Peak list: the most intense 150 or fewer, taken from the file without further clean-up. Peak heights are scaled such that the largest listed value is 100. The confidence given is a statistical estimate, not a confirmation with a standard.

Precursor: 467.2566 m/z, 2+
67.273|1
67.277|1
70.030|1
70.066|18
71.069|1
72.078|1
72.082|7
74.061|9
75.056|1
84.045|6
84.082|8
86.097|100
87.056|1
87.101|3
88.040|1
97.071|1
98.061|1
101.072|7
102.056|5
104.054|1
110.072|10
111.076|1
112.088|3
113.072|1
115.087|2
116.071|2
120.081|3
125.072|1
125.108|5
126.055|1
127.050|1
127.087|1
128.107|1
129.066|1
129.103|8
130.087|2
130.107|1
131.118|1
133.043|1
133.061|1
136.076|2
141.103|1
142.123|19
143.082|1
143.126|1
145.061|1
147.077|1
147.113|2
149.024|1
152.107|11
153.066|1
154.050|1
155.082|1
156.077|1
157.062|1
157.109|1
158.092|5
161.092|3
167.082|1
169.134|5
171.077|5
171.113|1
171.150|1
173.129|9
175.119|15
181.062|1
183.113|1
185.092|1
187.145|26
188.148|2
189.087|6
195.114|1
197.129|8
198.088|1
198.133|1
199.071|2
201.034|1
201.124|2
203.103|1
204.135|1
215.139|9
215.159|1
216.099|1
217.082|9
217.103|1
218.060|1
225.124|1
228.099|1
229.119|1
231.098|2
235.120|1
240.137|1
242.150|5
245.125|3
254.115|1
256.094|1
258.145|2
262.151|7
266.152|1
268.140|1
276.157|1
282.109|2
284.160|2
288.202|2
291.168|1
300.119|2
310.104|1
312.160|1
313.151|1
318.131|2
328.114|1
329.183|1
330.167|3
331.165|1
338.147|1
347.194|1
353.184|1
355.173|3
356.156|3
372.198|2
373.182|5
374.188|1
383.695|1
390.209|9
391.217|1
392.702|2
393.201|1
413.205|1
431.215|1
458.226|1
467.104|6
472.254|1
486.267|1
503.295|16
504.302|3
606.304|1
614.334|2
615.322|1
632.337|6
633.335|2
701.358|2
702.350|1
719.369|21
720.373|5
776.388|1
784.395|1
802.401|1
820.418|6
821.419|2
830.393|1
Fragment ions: 175.119 (y1) | 262.151 (y2) | 390.209 (y3) | 503.295 (y4) | 632.337 (y5) | 719.369 (y6) | 820.418 (y7) | 215.139 (b2) | 431.215 (b4) | 157.109 (y1-H2O) | 158.092 (y1-NH3) | 245.125 (y2-NH3) | 372.198 (y3-H2O) | 373.182 (y3-NH3) | 486.267 (y4-NH3) | 701.358 (y6-H2O) | 802.401 (y7-H2O) | 197.129 (b2-H2O) | 284.160 (b3-H2O) | 413.205 (b4-H2O) | 187.145 (a2) | 161.092 (int TS-CO) | 171.077 (int TS-H2O) | 189.087 (int TS) | 198.088 (int QS-H2O) | 199.071 (int SE-H2O) | 216.099 (int QS) | 217.082 (int SE) | 242.150 (int IQ) | 300.119 (int TSE-H2O) | 318.131 (int TSE) | 329.183 (int IQS) | 330.167 (int SEI) | 458.226 (int SEIQ) | 74.061 (Imm-T) | 84.045 (Imm-E-H2O) | 86.097 (Imm-L/I) | 101.072 (Imm-Q) | 102.056 (Imm-E) | 112.088 (Imm-R-NH3) | 87.101 (Imm-L/I M+1) | 188.148 (a2 M+1) | 198.133 (b2-H2O M+1) | 374.188 (y3-NH3 M+1) | 504.302 (y4 M+1) | 633.335 (y5 M+1) | 720.373 (y6 M+1) | 821.419 (y7 M+1)
Call: LTSEIQSR
Confidence: high
PTMs: none; Elemental formula: C38H68N12O15; Theoretical neutral mass: 932.4927 Da; Error: +6.4 ppm; Intensity explained: 62%; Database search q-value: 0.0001

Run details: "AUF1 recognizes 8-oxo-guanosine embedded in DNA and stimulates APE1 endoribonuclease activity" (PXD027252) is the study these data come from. Organism(s): Homo sapiens. The proteins had been digested by trypsin. The mass spectrometer used was Q Exactive, with HCD as the fragmentation method.